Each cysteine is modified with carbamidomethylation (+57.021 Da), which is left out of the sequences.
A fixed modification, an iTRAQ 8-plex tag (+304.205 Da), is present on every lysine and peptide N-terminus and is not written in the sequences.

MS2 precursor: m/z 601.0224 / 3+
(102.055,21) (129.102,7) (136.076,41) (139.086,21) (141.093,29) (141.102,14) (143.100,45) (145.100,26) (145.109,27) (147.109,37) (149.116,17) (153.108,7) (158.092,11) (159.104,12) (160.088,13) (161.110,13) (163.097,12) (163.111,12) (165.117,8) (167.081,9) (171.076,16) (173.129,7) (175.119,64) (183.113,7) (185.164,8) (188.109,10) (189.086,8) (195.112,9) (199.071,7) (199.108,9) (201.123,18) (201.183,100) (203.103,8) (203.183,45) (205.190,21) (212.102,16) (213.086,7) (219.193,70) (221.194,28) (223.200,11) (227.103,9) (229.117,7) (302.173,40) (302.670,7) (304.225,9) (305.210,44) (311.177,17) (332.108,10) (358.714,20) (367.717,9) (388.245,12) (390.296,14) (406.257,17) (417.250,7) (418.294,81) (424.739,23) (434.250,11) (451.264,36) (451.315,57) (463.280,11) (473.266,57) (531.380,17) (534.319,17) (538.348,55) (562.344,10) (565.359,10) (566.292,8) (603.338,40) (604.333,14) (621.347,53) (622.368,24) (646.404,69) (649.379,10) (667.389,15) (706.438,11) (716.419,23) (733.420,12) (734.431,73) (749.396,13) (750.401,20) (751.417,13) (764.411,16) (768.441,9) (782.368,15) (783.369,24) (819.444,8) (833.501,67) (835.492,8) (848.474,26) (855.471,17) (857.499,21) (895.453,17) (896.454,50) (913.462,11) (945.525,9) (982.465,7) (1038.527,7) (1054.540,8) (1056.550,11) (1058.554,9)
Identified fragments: 305.210 cleaved tag, 406.257 b1, 451.315 y1, 534.319 b2, 538.348 y2, 603.338 b3-H2O, 621.347 b3, 649.379 y3-H2O, 667.389 y3, 706.438 a4, 716.419 b4-H2O, 734.431 b4, 751.417 y4-NH3, 768.441 y4, 833.501 b5, 855.471 y5
What it could be:
  TQSLVISTQ(+0.98)SK: confident
Modified residues: deamidation on Q9
Theoretical neutral mass: 1800.0454 Da
Mass error: -0.0 ppm
Matched intensity: 24%
Cleavages seen: 10 of 10
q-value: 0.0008
Organism: Microcystis aeruginosa

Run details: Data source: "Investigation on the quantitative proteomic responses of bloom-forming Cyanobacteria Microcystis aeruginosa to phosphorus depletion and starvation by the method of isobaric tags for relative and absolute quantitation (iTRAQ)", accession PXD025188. Sample species: Microcystis aeruginosa. The sample: strain: FACHB-905; material: cells; medium: BG-11 with varied phosphorus; time: 7 days; mixed conditions: phosphorus 5.4 mg/L (2 replicates), 0.054 mg/L (3 replicates), 0 mg/L (3 replicates); fraction: SCX fraction 6. Protein digestion was performed with trypsin. Instrument used: Q Exactive HF. Fragmentation used: HCD.